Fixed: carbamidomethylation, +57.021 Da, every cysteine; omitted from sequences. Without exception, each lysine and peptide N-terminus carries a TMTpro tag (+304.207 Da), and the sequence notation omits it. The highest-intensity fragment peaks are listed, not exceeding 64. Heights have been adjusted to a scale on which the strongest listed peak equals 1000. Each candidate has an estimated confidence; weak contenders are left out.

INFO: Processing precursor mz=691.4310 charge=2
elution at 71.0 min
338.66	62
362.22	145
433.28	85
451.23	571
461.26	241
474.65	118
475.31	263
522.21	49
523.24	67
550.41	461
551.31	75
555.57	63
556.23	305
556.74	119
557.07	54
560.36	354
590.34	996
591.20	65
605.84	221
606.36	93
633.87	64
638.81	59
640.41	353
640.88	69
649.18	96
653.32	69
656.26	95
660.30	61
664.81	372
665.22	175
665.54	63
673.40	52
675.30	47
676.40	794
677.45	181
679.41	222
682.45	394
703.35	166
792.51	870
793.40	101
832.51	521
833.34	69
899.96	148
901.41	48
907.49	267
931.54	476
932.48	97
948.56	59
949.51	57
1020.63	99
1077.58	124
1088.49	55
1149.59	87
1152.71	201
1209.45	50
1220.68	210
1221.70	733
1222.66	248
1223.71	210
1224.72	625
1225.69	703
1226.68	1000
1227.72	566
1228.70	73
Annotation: 362.22 is b1, 433.28 is y1-H2O, 451.23 is y1, 475.31 is b2, 550.41 is y2, 551.31 is y2 13C, 590.34 is b3, 591.20 is b3 13C, 679.41 is y3, 682.45 is prec-H2O++, 703.35 is b4, 792.51 is y4, 793.40 is y4 13C, 832.51 is b5, 833.34 is b5 13C, 907.49 is y5, 931.54 is b6, 932.48 is b6 13C, 1020.63 is y6
Proposed sequence: GIDLEVK
Assignment confidence: weak, 50%
Other candidates: GLDLEVK (weak, 50%)
I/L variants: identical fragment masses.
Precursor neutral mass: 1380.847 Da

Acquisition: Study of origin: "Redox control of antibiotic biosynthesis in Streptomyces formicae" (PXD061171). Sample origin: Streptomyces formicae. Experimental condition: material: whole-cell biomass; medium: SFM agar; time: 5 days growth. Protease for the digest: trypsin. MS2 spectra: CID, acquired on Orbitrap Eclipse. The fragment scans are low resolution (about ±0.5 m/z).